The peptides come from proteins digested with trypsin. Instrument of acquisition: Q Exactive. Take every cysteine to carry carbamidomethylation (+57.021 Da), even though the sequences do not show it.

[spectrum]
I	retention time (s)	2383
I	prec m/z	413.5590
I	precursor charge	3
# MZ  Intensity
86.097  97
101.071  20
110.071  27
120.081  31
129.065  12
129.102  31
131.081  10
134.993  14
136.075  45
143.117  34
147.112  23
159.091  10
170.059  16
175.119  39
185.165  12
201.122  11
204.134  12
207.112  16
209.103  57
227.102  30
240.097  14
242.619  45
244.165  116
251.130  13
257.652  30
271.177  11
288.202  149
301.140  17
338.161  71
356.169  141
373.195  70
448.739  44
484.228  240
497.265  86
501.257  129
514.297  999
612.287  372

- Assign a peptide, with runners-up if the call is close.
  HAFQQLPELR [high, 99%]

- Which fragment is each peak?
  86.10 [immonium L/I] | 101.07 [immonium Q] | 110.07 [immonium H] | 120.08 [immonium F] | 175.12 [y1] | 209.10 [b2] | 227.10 [internal PE] | 242.62 [b4^2+] | 257.65 [y4^2+] | 271.18 [y2-NH3] | 288.20 [y2] | 338.16 [b3-H2O] | 356.17 [b3] | 484.23 [b4] | 497.27 [y4-NH3] | 514.30 [y4] | 612.29 [b5]